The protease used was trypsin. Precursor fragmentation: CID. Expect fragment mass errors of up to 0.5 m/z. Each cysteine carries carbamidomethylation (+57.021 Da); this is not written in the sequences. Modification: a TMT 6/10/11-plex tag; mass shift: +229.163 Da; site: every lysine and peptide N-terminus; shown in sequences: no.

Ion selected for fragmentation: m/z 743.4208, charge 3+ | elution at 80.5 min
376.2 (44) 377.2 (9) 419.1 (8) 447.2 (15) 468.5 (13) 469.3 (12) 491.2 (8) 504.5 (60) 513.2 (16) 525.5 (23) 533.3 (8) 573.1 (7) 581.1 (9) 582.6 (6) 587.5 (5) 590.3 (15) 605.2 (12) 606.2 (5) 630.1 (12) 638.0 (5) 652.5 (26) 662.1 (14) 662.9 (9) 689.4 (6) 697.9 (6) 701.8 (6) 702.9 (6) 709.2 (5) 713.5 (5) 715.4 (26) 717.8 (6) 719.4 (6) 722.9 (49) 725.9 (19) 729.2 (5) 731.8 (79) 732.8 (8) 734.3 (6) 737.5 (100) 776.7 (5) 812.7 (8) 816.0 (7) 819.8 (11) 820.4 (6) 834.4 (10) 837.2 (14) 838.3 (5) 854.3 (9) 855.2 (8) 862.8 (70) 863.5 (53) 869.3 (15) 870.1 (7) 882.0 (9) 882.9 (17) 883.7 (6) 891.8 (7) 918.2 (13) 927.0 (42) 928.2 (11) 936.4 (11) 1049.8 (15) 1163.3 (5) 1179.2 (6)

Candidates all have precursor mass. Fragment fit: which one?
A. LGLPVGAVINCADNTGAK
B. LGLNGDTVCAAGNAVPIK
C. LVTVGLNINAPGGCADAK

A - LGLPVGAVINCADNTGAK. Counting the matched b and y ions gives 16 for A, 4 for B and 5 for C.

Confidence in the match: firm
Peak identities: y1+ at 376.2 | y1+ isotope at 377.2 | y2+ at 447.2 | y3+ at 504.5 | b3+ at 513.2 | b9++ at 525.5 | y8++ at 533.3 | y9++ at 590.3 | y4+ at 605.2 | y4+ isotope at 606.2 | b11++ at 662.1 | b12++ at 697.9 | y5+ at 719.4 | y12-H2O++ at 722.9 | y12++ at 731.8 | precursor-H2O+++ at 737.5 | y6+ at 834.4 | b15++ at 862.8 | b17++ at 927.0 | b8+ at 936.4